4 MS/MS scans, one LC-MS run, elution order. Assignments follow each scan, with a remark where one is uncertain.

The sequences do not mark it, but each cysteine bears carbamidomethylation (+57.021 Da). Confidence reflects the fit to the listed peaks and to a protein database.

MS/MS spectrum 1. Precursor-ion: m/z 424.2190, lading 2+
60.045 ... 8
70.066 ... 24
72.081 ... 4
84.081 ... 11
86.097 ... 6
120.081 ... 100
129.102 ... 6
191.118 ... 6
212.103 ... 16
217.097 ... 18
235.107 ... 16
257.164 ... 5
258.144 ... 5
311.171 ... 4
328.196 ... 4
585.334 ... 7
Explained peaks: no assignments
Proposed peptides: unassigned

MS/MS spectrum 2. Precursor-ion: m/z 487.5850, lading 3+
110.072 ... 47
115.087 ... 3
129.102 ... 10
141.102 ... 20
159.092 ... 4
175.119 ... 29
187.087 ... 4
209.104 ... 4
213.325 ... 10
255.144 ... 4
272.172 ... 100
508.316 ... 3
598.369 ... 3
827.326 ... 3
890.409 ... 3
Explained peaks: 175.119 y1+, 255.144 y2-NH3+, 272.172 y2+, 890.409 b9+
Proposed peptides:
* VVAGYDGDLDALPR: about even

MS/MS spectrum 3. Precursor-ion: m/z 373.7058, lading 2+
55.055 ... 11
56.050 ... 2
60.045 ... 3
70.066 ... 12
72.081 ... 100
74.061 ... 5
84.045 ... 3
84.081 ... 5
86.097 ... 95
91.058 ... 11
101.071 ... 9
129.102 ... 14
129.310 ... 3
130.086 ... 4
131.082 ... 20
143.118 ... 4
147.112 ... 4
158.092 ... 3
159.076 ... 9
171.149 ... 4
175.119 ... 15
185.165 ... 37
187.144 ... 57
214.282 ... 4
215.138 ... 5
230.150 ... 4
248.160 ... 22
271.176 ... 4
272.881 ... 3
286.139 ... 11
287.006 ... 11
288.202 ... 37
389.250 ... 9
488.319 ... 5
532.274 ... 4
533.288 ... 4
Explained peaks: no assignments
Proposed peptides: unidentified

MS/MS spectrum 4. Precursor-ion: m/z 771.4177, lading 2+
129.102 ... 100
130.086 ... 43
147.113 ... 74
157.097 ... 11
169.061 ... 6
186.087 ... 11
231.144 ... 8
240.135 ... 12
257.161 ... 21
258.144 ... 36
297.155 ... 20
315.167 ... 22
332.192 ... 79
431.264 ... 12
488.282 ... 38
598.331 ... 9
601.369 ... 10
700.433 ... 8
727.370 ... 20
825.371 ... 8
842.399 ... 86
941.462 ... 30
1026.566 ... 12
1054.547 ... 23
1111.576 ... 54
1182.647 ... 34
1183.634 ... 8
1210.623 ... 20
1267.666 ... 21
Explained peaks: 129.102 y1-H2O+, 130.086 y1-NH3+, 147.113 y1+, 157.097 GV internal, 186.087 GQ internal, 257.161 y2-H2O+, 258.144 y2-NH3+, 315.167 y3-NH3+, 332.192 y3+, 431.264 y4+, 488.282 y5+, 598.331 b5+, 601.369 y6+, 700.433 y7+, 727.370 b6+, 825.371 b7-NH3+, 842.399 b7+, 941.462 b8+, 1054.547 b9+, 1111.576 b10+, 1182.647 a11+, 1210.623 b11+, 1267.666 b12+
Proposed peptides:
* RVENVEDVLGVGQK: almost certain
Mods: none | Bond coverage: 9 of 13

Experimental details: Digestion: trypsin. The instrument used was Q Exactive HF.